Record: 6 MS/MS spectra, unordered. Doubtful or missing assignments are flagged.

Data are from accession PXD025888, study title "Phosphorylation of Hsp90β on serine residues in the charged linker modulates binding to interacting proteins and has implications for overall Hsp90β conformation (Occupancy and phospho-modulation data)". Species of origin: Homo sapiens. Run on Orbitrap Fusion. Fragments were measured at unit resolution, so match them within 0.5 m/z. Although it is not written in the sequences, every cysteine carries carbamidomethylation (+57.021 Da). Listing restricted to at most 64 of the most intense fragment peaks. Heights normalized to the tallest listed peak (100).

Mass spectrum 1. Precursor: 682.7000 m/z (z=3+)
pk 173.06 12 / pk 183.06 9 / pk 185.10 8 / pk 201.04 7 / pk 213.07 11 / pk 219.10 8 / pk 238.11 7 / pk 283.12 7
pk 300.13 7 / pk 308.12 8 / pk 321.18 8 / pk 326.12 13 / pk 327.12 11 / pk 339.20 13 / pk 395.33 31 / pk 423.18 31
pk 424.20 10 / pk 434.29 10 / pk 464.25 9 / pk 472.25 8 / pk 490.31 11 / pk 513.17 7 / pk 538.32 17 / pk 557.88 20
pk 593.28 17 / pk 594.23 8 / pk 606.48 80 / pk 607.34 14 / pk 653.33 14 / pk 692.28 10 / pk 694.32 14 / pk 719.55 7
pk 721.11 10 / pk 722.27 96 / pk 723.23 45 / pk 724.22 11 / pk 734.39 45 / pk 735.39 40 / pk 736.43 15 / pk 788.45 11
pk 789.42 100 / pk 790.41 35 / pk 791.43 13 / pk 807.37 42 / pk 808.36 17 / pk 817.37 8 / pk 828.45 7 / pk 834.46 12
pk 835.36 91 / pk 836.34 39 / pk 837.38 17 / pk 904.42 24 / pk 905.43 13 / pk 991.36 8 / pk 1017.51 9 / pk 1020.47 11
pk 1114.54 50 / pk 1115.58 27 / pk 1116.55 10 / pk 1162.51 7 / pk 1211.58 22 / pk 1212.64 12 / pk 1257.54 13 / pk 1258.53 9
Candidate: R[Label:13C(6)15N(4)]APEEELPPLDPEEIR[Label:13C(6)15N(4)]K[Label:13C(6)15N(2)] - 99%
Elemental formula: C70[13C]18H144N14[15N]10O30; Monoisotopic mass: 2045.0788 Da; Error: -0.3 ppm; Matched intensity: 65%; Cleavages seen: 12 of 16
Annotation:
pk 173.06 12 <?> / pk 183.06 9 <?> / pk 185.10 8 <?> / pk 201.04 7 <?> / pk 213.07 11 <?> / pk 219.10 8 <?> / pk 238.11 7 <b2> / pk 283.12 7 <?>
pk 300.13 7 <?> / pk 308.12 8 <?> / pk 321.18 8 <y2> / pk 326.12 13 <?> / pk 327.12 11 <?> / pk 339.20 13 <?> / pk 395.33 31 <y6(2+)> / pk 423.18 31 <?>
pk 424.20 10 <?> / pk 434.29 10 <y3> / pk 464.25 9 <b4> / pk 472.25 8 <?> / pk 490.31 11 <?> / pk 513.17 7 <?> / pk 538.32 17 <?> / pk 557.88 20 <y9(2+)>
pk 593.28 17 <b5> / pk 594.23 8 <b5 iso1> / pk 606.48 80 <y10(2+)> / pk 607.34 14 <?> / pk 653.33 14 <?> / pk 692.28 10 <y5> / pk 694.32 14 <a6> / pk 719.55 7 <?>
pk 721.11 10 <?> / pk 722.27 96 <b6> / pk 723.23 45 <b6 iso1> / pk 724.22 11 <?> / pk 734.39 45 <?> / pk 735.39 40 <?> / pk 736.43 15 <?> / pk 788.45 11 <?>
pk 789.42 100 <y6> / pk 790.41 35 <y6 iso1> / pk 791.43 13 <?> / pk 807.37 42 <b14(2+) or a7> / pk 808.36 17 <?> / pk 817.37 8 <b7-18> / pk 828.45 7 <?> / pk 834.46 12 <?>
pk 835.36 91 <b7> / pk 836.34 39 <b7 iso1> / pk 837.38 17 <?> / pk 904.42 24 <y7> / pk 905.43 13 <y7 iso1> / pk 991.36 8 <?> / pk 1017.51 9 <y8> / pk 1020.47 11 <?>
pk 1114.54 50 <y9> / pk 1115.58 27 <y9 iso1> / pk 1116.55 10 <?> / pk 1162.51 7 <?> / pk 1211.58 22 <y10> / pk 1212.64 12 <y10 iso1> / pk 1257.54 13 <b11> / pk 1258.53 9 <b11 iso1>

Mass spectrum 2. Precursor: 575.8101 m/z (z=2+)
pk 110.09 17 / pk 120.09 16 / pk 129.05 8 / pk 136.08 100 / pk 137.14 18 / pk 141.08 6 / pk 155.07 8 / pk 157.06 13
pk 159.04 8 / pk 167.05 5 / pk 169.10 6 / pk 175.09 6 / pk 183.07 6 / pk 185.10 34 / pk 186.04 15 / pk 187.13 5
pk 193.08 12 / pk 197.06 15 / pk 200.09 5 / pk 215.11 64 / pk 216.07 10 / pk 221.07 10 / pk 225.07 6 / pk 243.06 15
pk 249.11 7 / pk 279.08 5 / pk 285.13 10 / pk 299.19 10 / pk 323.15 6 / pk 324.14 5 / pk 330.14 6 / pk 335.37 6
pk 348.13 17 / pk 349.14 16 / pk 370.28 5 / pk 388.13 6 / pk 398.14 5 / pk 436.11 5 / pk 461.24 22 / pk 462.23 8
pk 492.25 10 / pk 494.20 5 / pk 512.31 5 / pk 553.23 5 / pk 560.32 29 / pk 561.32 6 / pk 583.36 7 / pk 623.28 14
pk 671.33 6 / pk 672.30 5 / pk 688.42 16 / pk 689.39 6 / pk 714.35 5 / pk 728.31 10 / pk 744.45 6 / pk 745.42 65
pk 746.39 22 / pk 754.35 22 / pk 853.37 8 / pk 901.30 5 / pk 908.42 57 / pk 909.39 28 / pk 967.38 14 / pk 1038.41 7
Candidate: ELYGQVLYR[Label:13C(6)15N(4)] - 99%
Elemental formula: C47[13C]6H81N9[15N]4O15; Monoisotopic mass: 1149.6058 Da; Error: -0.1 ppm; Matched intensity: 58%; Cleavages seen: 7 of 8
Annotation:
pk 110.09 17 <?> / pk 120.09 16 <?> / pk 129.05 8 <?> / pk 136.08 100 <imm(Y)> / pk 137.14 18 <?> / pk 141.08 6 <?> / pk 155.07 8 <?> / pk 157.06 13 <?>
pk 159.04 8 <?> / pk 167.05 5 <y1-18> / pk 169.10 6 <?> / pk 175.09 6 <?> / pk 183.07 6 <?> / pk 185.10 34 <y1> / pk 186.04 15 <?> / pk 187.13 5 <?>
pk 193.08 12 <?> / pk 197.06 15 <?> / pk 200.09 5 <?> / pk 215.11 64 <a2> / pk 216.07 10 <?> / pk 221.07 10 <?> / pk 225.07 6 <b2-18> / pk 243.06 15 <b2>
pk 249.11 7 <?> / pk 279.08 5 <?> / pk 285.13 10 <?> / pk 299.19 10 <?> / pk 323.15 6 <?> / pk 324.14 5 <?> / pk 330.14 6 <y2-18> / pk 335.37 6 <?>
pk 348.13 17 <y2> / pk 349.14 16 <?> / pk 370.28 5 <?> / pk 388.13 6 <b3-18> / pk 398.14 5 <?> / pk 436.11 5 <?> / pk 461.24 22 <y3> / pk 462.23 8 <y3 iso1>
pk 492.25 10 <?> / pk 494.20 5 <?> / pk 512.31 5 <?> / pk 553.23 5 <?> / pk 560.32 29 <y4> / pk 561.32 6 <y4 iso1> / pk 583.36 7 <?> / pk 623.28 14 <?>
pk 671.33 6 <y5-17> / pk 672.30 5 <?> / pk 688.42 16 <y5> / pk 689.39 6 <y5 iso1> / pk 714.35 5 <?> / pk 728.31 10 <y6-17> / pk 744.45 6 <?> / pk 745.42 65 <y6>
pk 746.39 22 <y6 iso1> / pk 754.35 22 <?> / pk 853.37 8 <?> / pk 901.30 5 <?> / pk 908.42 57 <y7> / pk 909.39 28 <y7 iso1> / pk 967.38 14 <?> / pk 1038.41 7 <?>

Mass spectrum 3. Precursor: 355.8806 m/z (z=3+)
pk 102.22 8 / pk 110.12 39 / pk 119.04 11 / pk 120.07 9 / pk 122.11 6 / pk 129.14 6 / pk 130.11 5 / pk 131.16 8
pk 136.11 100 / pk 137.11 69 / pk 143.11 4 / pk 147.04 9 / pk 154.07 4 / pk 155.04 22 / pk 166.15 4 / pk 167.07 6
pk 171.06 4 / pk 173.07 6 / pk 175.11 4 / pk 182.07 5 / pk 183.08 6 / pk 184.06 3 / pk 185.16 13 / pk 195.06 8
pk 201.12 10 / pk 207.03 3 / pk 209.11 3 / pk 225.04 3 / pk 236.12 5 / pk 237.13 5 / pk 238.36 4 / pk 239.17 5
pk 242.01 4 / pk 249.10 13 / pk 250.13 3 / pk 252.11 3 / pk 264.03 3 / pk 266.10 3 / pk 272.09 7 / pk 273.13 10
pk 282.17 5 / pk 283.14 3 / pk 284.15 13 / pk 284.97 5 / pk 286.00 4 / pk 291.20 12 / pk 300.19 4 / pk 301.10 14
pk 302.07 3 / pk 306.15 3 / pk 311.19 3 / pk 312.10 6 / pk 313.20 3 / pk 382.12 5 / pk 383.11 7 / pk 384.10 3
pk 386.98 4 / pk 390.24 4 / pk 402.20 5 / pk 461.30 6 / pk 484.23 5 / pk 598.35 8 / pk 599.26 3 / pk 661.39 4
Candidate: YLQAEAVK[Label:13C(6)15N(2)]K[Label:13C(6)15N(2)] - 98%
Elemental formula: C36[13C]12H80N8[15N]4O14; Monoisotopic mass: 1064.6201 Da; Error: -0.1 ppm; Matched intensity: 30%; Cleavages seen: 5 of 8
Annotation:
pk 102.22 8 <?> / pk 110.12 39 <?> / pk 119.04 11 <?> / pk 120.07 9 <?> / pk 122.11 6 <?> / pk 129.14 6 <?> / pk 130.11 5 <?> / pk 131.16 8 <?>
pk 136.11 100 <imm(Y)> / pk 137.11 69 <?> / pk 143.11 4 <?> / pk 147.04 9 <?> / pk 154.07 4 <?> / pk 155.04 22 <y1> / pk 166.15 4 <?> / pk 167.07 6 <?>
pk 171.06 4 <?> / pk 173.07 6 <?> / pk 175.11 4 <?> / pk 182.07 5 <?> / pk 183.08 6 <?> / pk 184.06 3 <?> / pk 185.16 13 <?> / pk 195.06 8 <?>
pk 201.12 10 <?> / pk 207.03 3 <?> / pk 209.11 3 <?> / pk 225.04 3 <?> / pk 236.12 5 <?> / pk 237.13 5 <?> / pk 238.36 4 <?> / pk 239.17 5 <?>
pk 242.01 4 <?> / pk 249.10 13 <a2> / pk 250.13 3 <?> / pk 252.11 3 <?> / pk 264.03 3 <?> / pk 266.10 3 <?> / pk 272.09 7 <?> / pk 273.13 10 <y2-18>
pk 282.17 5 <?> / pk 283.14 3 <?> / pk 284.15 13 <?> / pk 284.97 5 <?> / pk 286.00 4 <?> / pk 291.20 12 <y2> / pk 300.19 4 <?> / pk 301.10 14 <?>
pk 302.07 3 <?> / pk 306.15 3 <?> / pk 311.19 3 <?> / pk 312.10 6 <?> / pk 313.20 3 <?> / pk 382.12 5 <?> / pk 383.11 7 <?> / pk 384.10 3 <?>
pk 386.98 4 <?> / pk 390.24 4 <y3> / pk 402.20 5 <?> / pk 461.30 6 <y4> / pk 484.23 5 <?> / pk 598.35 8 <?> / pk 599.26 3 <?> / pk 661.39 4 <y6>

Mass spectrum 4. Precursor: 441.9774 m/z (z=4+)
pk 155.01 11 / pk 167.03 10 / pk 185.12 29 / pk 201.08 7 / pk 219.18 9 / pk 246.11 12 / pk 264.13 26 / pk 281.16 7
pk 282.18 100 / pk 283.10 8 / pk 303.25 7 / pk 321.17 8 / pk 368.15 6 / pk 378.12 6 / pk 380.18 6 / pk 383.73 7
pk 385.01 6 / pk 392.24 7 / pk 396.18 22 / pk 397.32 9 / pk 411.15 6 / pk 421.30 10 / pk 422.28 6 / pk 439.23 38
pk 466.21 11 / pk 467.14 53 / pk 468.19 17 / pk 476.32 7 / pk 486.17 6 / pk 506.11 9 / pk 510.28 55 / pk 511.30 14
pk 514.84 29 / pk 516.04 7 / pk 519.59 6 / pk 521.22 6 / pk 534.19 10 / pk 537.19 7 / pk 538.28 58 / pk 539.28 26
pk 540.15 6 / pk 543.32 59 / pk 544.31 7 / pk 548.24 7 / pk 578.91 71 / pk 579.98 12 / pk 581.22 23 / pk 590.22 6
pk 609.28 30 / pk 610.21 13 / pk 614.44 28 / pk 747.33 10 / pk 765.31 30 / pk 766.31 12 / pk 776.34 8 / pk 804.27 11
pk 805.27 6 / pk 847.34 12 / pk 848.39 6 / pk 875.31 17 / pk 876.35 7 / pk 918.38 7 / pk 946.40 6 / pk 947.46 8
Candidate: R[Label:13C(6)15N(4)]DGGAAAAGPR[Label:13C(6)15N(4)]PEQEPR[Label:13C(6)15N(4)] - 99%
Elemental formula: C52[13C]18H115N15[15N]12O25; Monoisotopic mass: 1763.8805 Da; Error: -0.0 ppm; Matched intensity: 70%; Cleavages seen: 11 of 16
Annotation:
pk 155.01 11 <?> / pk 167.03 10 <y1-18> / pk 185.12 29 <y1> / pk 201.08 7 <?> / pk 219.18 9 <?> / pk 246.11 12 <?> / pk 264.13 26 <b2-18 or y2-18> / pk 281.16 7 <?>
pk 282.18 100 <y2 or b2> / pk 283.10 8 <?> / pk 303.25 7 <?> / pk 321.17 8 <b3-18> / pk 368.15 6 <a4> / pk 378.12 6 <b4-18> / pk 380.18 6 <?> / pk 383.73 7 <?>
pk 385.01 6 <?> / pk 392.24 7 <?> / pk 396.18 22 <b4> / pk 397.32 9 <?> / pk 411.15 6 <y3> / pk 421.30 10 <?> / pk 422.28 6 <?> / pk 439.23 38 <a5>
pk 466.21 11 <y7(2+)> / pk 467.14 53 <b5> / pk 468.19 17 <b5 iso1> / pk 476.32 7 <?> / pk 486.17 6 <?> / pk 506.11 9 <?> / pk 510.28 55 <a6> / pk 511.30 14 <?>
pk 514.84 29 <y8(2+)> / pk 516.04 7 <?> / pk 519.59 6 <?> / pk 521.22 6 <?> / pk 534.19 10 <?> / pk 537.19 7 <?> / pk 538.28 58 <b6> / pk 539.28 26 <y4>
pk 540.15 6 <y4 iso1> / pk 543.32 59 <y9(2+)> / pk 544.31 7 <?> / pk 548.24 7 <?> / pk 578.91 71 <y10(2+)> / pk 579.98 12 <?> / pk 581.22 23 <?> / pk 590.22 6 <?>
pk 609.28 30 <b7> / pk 610.21 13 <b7 iso1> / pk 614.44 28 <y11(2+)> / pk 747.33 10 <y6-18> / pk 765.31 30 <y6> / pk 766.31 12 <y6 iso1> / pk 776.34 8 <?> / pk 804.27 11 <?>
pk 805.27 6 <?> / pk 847.34 12 <?> / pk 848.39 6 <?> / pk 875.31 17 <?> / pk 876.35 7 <?> / pk 918.38 7 <?> / pk 946.40 6 <?> / pk 947.46 8 <?>

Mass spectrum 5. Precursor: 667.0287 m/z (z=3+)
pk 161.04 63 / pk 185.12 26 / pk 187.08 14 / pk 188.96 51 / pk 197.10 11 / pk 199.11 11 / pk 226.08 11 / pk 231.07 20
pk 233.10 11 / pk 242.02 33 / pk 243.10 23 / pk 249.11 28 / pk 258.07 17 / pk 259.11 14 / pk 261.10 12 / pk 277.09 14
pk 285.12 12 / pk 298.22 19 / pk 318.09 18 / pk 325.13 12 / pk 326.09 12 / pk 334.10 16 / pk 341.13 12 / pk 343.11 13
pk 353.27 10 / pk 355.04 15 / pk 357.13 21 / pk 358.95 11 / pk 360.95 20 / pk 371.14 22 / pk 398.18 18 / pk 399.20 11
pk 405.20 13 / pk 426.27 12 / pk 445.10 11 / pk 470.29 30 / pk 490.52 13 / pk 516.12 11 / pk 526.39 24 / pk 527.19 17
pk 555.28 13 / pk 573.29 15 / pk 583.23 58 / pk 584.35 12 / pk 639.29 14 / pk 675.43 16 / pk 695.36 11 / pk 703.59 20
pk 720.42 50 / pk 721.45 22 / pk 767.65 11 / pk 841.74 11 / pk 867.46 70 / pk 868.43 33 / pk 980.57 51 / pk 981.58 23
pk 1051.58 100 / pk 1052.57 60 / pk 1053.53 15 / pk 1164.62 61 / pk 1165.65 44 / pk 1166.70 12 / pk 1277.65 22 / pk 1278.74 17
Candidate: GMEFEGAIIALFHLLATR[Label:13C(6)15N(4)] - 99%
Elemental formula: C86[13C]6H145N19[15N]4O24S; Monoisotopic mass: 1998.0636 Da; Error: +0.3 ppm; Matched intensity: 60%; Cleavages seen: 13 of 17
Annotation:
pk 161.04 63 <a2> / pk 185.12 26 <y1> / pk 187.08 14 <?> / pk 188.96 51 <b2> / pk 197.10 11 <?> / pk 199.11 11 <?> / pk 226.08 11 <?> / pk 231.07 20 <?>
pk 233.10 11 <?> / pk 242.02 33 <?> / pk 243.10 23 <?> / pk 249.11 28 <?> / pk 258.07 17 <?> / pk 259.11 14 <?> / pk 261.10 12 <?> / pk 277.09 14 <?>
pk 285.12 12 <?> / pk 298.22 19 <?> / pk 318.09 18 <b3> / pk 325.13 12 <?> / pk 326.09 12 <?> / pk 334.10 16 <?> / pk 341.13 12 <?> / pk 343.11 13 <?>
pk 353.27 10 <?> / pk 355.04 15 <?> / pk 357.13 21 <y3> / pk 358.95 11 <?> / pk 360.95 20 <?> / pk 371.14 22 <?> / pk 398.18 18 <?> / pk 399.20 11 <?>
pk 405.20 13 <?> / pk 426.27 12 <?> / pk 445.10 11 <?> / pk 470.29 30 <y4> / pk 490.52 13 <?> / pk 516.12 11 <?> / pk 526.39 24 <y9(2+)> / pk 527.19 17 <?>
pk 555.28 13 <?> / pk 573.29 15 <?> / pk 583.23 58 <y5> / pk 584.35 12 <y5 iso1> / pk 639.29 14 <y11(2+)> / pk 675.43 16 <?> / pk 695.36 11 <?> / pk 703.59 20 <y13(2+)>
pk 720.42 50 <y6> / pk 721.45 22 <y6 iso1> / pk 767.65 11 <?> / pk 841.74 11 <y15(2+)> / pk 867.46 70 <y7> / pk 868.43 33 <y7 iso1> / pk 980.57 51 <y8> / pk 981.58 23 <y8 iso1>
pk 1051.58 100 <y9> / pk 1052.57 60 <y9 iso1> / pk 1053.53 15 <?> / pk 1164.62 61 <y10> / pk 1165.65 44 <y10 iso1> / pk 1166.70 12 <?> / pk 1277.65 22 <y11> / pk 1278.74 17 <y11 iso1>

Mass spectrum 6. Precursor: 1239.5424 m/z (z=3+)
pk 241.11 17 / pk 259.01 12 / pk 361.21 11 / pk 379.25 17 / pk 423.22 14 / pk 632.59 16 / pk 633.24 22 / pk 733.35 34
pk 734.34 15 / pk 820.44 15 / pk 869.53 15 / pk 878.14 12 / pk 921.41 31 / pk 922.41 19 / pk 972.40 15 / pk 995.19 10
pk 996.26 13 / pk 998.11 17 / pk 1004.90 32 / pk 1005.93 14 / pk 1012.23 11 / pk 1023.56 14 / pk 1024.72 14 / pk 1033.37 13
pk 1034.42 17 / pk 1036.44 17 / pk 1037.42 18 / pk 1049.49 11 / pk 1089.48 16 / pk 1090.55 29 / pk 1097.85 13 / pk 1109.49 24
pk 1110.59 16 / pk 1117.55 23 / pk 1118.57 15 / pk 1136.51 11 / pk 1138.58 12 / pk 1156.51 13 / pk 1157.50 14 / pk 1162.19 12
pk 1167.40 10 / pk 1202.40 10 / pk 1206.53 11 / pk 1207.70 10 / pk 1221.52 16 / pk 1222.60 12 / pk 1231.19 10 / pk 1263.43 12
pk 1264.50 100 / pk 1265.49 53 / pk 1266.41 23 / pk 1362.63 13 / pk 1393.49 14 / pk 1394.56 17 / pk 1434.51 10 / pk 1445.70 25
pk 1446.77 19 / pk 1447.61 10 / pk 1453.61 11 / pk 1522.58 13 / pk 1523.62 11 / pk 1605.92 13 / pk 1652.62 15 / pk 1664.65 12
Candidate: unknown